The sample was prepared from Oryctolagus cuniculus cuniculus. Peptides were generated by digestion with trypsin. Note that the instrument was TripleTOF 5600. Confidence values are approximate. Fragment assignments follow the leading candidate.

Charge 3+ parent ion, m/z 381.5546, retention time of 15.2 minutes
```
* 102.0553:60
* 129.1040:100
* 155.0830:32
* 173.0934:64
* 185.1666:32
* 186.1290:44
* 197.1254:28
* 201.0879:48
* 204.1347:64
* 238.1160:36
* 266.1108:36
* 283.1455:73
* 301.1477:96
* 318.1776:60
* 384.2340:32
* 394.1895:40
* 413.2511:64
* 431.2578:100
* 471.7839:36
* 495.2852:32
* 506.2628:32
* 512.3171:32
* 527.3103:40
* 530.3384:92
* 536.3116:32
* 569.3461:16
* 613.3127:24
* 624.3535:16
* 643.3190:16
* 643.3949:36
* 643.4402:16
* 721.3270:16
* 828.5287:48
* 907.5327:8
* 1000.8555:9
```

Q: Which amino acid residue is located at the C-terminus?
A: Residue: lysine (K).

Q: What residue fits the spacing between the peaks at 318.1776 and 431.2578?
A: Here the gap is 113.0802, a match for leucine or isoleucine (L/I) with its residue mass of 113.0841.

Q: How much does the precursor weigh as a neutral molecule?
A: 1141.642 Da, from (m/z − 1.00728) × 3.

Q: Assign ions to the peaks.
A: 204.1347 is y(2), 318.1776 is y(3), 431.2578 is y(4), 530.3384 is y(5), 828.5287 is y(8), 471.7839 is y(9) 2+, 536.3116 is y(10) 2+, 201.0879 is b(2), 413.2511 is b(8) 2+, 129.1040 is y(1)-H2O, 301.1477 is y(3)-NH3, 527.3103 is y(10)-H2O 2+, 173.0934 is a(2), 102.0553 is Imm-E

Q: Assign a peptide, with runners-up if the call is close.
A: AENGKLVINGK
How sure: confident, 99%

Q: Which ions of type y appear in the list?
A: y2, y3, y4, y5, y8, y9 and y10.

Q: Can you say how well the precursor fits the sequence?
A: Theoretical m/z = 381.5558, thus error = -3.1 ppm.

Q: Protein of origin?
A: Glyceraldehyde-3-phosphate dehydrogenase (GAPDH, P46406), residues 60 to 70 (other genes whose proteins hold it: 3).